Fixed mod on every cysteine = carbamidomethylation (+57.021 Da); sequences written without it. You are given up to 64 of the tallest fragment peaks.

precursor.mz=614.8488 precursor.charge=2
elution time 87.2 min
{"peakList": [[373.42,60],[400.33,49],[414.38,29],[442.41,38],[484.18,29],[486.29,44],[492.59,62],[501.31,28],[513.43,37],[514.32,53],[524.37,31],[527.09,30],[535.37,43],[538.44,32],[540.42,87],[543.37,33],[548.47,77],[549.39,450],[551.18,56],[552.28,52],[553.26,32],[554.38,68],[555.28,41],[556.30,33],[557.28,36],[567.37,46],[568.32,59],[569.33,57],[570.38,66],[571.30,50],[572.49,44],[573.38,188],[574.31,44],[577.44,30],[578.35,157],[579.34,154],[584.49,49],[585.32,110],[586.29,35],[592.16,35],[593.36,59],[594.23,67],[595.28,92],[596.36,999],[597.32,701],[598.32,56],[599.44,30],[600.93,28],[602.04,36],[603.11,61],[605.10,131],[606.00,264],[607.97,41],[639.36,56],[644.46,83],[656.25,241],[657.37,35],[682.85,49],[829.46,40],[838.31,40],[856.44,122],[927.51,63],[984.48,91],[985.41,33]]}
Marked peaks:
573.38	y6
644.46	y7
829.46	y9
400.33	b4
514.32	b5
585.32	b6
656.25	b7
856.44	b9
927.51	b10
984.48	b11
567.37	b6-H2O
568.32	b6-NH3
639.36	b7-NH3
606.00	parent-H2O(2+)
574.31	y6 13C
586.29	b6 13C
657.37	b7 13C
985.41	b11 13C
Best match: SALQNAASIAGLL 0.99
Elemental formula: C53H93N15O18; Mass error: +0.6 ppm; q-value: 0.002; Protein: Chaperonin GroEL (groEL, P0C923); Taxon: Borreliella burgdorferi; Precursor neutral mass: 1227.683 Da; Termini: one end was not made by the enzyme; Order not shown by the fragments: S1-Q4, S8-I9

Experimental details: Species: Borreliella burgdorferi. Experimental condition: run type: fraction series; strain: B31-5A4; material: cell lysate; medium: BSK-II medium; extract: glycerol gradient 10-40% fraction; fraction: fraction 7. Proteolysis was carried out with trypsin. Precursors were fragmented using CID; instrument: LTQ Orbitrap Velos. Expect fragment mass errors of up to 0.5 m/z.